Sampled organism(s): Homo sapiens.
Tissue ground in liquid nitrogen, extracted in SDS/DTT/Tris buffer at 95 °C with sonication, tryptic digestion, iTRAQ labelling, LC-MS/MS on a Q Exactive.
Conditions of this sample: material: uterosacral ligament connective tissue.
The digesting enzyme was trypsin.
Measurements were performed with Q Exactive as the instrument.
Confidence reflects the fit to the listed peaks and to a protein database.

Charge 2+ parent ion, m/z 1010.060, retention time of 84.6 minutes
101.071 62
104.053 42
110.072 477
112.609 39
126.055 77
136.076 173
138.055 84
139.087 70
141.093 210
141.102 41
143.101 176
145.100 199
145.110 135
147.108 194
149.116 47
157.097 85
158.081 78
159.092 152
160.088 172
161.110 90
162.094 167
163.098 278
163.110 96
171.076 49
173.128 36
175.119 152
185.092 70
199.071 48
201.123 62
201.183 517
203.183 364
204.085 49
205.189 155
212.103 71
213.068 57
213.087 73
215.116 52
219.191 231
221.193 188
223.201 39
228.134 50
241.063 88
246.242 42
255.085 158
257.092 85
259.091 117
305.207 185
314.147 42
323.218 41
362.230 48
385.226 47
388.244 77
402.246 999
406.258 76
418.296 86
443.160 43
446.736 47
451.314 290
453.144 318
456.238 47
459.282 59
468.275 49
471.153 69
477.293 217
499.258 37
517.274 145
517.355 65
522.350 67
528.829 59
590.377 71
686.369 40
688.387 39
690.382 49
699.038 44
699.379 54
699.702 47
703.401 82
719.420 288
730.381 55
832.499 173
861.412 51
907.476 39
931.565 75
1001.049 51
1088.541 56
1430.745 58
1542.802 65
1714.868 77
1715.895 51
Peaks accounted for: y1 +R (175.119), y4 +GIG (402.246), y5 +N[Deamidated] (517.274), y8 +AAA (730.381), y9 +M (861.412), y11 +VQ (1088.541), y15 (1542.802), b1 +[iTRAQ8plex]-T (406.258), b2 +A (477.293), b3 +I (590.377), b4 +E (719.420), b5 +I (832.499), b6 +V (931.565), y2-NH3 (215.116), y4-NH3 (385.226), b2-H2O (459.282), precursor-H2O++ (1001.049), internal-GIG (228.134), immonium Q (101.071), immonium M (104.053)
Candidate: [iTRAQ8plex]-TAIEIVVQMAAAN[Deamidated]GIGR
Confidence: very high
PTMs: an iTRAQ 8-plex tag on the N-terminus and deamidation on N13; Formula: C80[13C]7H151N24[15N]O27S; Monoisotopic mass: 2018.1137 Da; Share of listed intensity explained: 27%; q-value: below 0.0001; Protein match: Phosphoglucomutase-like protein 5 (PGM5, Q15124); Precursor neutral mass: 2018.105 Da; Order taken from the database: V7-Q8, G14-G16